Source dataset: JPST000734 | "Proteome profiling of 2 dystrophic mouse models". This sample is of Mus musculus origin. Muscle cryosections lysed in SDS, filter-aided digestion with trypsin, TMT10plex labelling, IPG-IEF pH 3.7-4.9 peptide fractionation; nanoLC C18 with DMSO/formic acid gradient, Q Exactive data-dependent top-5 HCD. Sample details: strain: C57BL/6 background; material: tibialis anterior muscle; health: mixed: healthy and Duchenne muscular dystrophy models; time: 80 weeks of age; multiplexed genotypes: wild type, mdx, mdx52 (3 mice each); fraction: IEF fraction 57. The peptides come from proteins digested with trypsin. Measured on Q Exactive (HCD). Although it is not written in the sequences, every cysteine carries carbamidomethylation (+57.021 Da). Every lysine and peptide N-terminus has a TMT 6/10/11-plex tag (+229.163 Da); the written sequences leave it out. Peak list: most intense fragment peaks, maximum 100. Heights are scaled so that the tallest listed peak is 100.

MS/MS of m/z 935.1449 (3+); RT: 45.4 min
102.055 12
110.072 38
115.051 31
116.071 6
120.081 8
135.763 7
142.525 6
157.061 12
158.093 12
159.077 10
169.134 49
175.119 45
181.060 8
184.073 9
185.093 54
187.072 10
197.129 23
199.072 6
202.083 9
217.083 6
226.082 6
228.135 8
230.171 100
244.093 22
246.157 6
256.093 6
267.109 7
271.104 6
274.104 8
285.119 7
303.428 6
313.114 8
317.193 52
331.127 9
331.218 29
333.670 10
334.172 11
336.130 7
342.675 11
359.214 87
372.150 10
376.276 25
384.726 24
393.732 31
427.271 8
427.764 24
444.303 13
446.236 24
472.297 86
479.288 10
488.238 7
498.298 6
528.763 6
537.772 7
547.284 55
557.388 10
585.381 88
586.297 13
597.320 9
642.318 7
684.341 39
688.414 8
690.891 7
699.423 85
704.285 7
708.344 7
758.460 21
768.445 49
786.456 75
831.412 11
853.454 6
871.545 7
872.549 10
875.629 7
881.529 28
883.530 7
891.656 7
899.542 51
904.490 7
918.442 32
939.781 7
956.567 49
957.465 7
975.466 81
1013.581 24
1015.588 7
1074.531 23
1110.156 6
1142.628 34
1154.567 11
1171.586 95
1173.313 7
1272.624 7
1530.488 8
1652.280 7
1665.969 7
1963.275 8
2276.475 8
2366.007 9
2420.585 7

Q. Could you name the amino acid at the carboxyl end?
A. That is arginine (R).

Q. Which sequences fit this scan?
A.
  ELLNSLGGESSGGTTPVGSFHTEAAR, probability 99%

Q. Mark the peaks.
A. 175.12 -> y1, 246.16 -> y2, 317.19 -> y3, 446.24 -> y4, 547.28 -> y5, 684.34 -> y6, 342.68 -> y6^2, 831.41 -> y7, 918.44 -> y8, 975.47 -> y9, 488.24 -> y9^2, 1074.53 -> y10, 537.77 -> y10^2, 1171.59 -> y11, 586.30 -> y11^2, 1272.62 -> y12, 359.21 -> b1, 472.30 -> b2, 585.38 -> b3, 699.42 -> b4, 786.46 -> b5, 899.54 -> b6, 956.57 -> b7, 1013.58 -> b8, 1142.63 -> b9, 158.09 -> y1-17, 333.67 -> y6-18^2, 528.76 -> y10-18^2, 1154.57 -> y11-17, 768.45 -> b5-18, 881.53 -> b6-18, 331.22 -> a1, 444.30 -> a2, 557.39 -> a3, 758.46 -> a5, 871.55 -> a6, 115.05 -> GG internal, 159.08 -> GT internal, 169.13 -> PV-28 internal, 184.07 -> NS-18 internal, 187.07 -> GE internal, 197.13 -> PV internal, 199.07 -> ES-18 internal, 202.08 -> NS internal, 217.08 -> ES internal, 226.08 -> GGE-18 internal, 228.14 -> LN internal, 244.09 -> GGE internal, 256.09 -> GES-18 internal, 274.10 -> GES internal, 331.13 -> GGES internal, 102.06 -> Imm-E, 110.07 -> Imm-H, 120.08 -> Imm-F, 230.17 -> intact tag

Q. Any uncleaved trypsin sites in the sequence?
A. Zero.

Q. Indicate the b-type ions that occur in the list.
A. b1, b2, b3, b4, b5, b6, b7, b8 and b9.

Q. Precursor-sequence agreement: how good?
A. The theoretical m/z is 935.1402, which gives an error of +5.0 ppm.